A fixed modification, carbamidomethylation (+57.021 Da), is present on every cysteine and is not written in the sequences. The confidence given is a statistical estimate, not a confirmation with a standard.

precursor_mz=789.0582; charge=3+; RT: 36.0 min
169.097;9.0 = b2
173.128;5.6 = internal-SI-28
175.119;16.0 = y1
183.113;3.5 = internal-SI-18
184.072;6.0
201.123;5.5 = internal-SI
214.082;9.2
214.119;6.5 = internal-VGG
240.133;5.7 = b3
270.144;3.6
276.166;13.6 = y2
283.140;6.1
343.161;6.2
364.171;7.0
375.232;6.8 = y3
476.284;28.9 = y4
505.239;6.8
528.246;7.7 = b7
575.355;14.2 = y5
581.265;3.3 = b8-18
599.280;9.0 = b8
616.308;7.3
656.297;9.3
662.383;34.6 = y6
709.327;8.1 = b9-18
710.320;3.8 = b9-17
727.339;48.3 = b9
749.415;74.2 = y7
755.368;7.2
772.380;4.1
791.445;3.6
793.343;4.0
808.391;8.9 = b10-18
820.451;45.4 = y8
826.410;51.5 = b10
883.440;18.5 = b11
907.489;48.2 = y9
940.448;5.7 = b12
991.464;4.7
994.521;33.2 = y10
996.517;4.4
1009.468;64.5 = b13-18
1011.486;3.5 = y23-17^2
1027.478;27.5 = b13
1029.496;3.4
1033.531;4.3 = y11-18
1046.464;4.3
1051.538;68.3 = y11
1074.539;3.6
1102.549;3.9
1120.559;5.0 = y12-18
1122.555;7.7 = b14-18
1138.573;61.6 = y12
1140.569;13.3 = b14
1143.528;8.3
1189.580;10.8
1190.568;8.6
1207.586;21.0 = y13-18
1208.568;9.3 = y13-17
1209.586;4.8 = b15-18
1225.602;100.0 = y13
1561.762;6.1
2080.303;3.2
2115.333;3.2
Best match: APASGSGAQVGGSISSGSSASSVTVTR
Conf.: secure
Molecular formula: C94H161N31O40 | Explained intensity: 86% | Bond coverage: 22 of 26 | Neutral mass: 2364.153 Da | Order not shown by the fragments: A1-P2, S4-G7

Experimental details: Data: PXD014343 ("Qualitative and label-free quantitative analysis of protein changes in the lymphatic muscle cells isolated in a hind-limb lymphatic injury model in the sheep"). Sample from Ovis aries. Proteolysis: trypsin. The mass spectrometer was Q Exactive.